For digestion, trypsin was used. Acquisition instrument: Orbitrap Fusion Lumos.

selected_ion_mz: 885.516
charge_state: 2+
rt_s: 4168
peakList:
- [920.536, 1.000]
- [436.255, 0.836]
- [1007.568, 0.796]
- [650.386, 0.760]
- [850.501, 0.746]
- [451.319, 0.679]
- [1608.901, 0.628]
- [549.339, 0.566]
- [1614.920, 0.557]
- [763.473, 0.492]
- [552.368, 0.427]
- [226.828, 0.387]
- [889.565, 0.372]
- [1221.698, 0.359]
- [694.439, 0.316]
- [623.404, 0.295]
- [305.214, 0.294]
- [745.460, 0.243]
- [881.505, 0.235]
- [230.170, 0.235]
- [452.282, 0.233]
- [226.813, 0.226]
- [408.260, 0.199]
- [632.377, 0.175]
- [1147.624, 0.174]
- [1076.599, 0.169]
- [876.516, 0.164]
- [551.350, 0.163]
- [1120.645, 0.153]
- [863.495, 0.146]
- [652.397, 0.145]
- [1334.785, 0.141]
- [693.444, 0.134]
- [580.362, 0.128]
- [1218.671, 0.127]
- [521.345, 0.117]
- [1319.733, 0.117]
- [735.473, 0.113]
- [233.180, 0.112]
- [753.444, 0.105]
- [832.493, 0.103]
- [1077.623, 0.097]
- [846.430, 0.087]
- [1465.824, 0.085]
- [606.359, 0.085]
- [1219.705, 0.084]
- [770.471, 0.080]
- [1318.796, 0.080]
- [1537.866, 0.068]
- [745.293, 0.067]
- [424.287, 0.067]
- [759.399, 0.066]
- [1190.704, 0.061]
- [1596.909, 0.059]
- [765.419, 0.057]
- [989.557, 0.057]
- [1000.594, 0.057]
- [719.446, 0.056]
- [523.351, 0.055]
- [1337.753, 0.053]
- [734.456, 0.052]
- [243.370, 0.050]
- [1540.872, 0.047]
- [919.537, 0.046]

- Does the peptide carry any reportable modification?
  Yes, the peptide carries a TMTpro tag on the N-terminus and a TMTpro tag on K11.

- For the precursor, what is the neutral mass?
  Take the m/z, subtract 1.00728, multiply what remains by 2, and you get 1769.017 Da.

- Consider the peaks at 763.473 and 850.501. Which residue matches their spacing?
  For a gap of 87.028, the match is serine (S), with residue mass 87.032.

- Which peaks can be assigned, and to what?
  y6+ 920.54
b1+ 436.26
y7+ 1007.57
b3+ 650.39
b5+ 850.50
y1+ 451.32
b2+ 549.34
b4+ 763.47
y2+ 552.37
y9+ 1221.70
y4+ 694.44
y3+ 623.40
intact tag 305.21
b4-H2O+ 745.46
a1+ 408.26
b3-H2O+ 632.38
b8+ 1147.62
b7+ 1076.60
prec-H2O++ 876.52
y8+ 1120.65
y10+ 1334.79
b9+ 1218.67
a2+ 521.35
a4+ 735.47
b5-H2O+ 832.49
y7-H2O+ 989.56

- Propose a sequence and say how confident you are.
  (tmtpro)-MITISPEAATK(tmtpro)
Chance of being right: 99%
Next best: none close

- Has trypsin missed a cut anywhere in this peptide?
  It has none.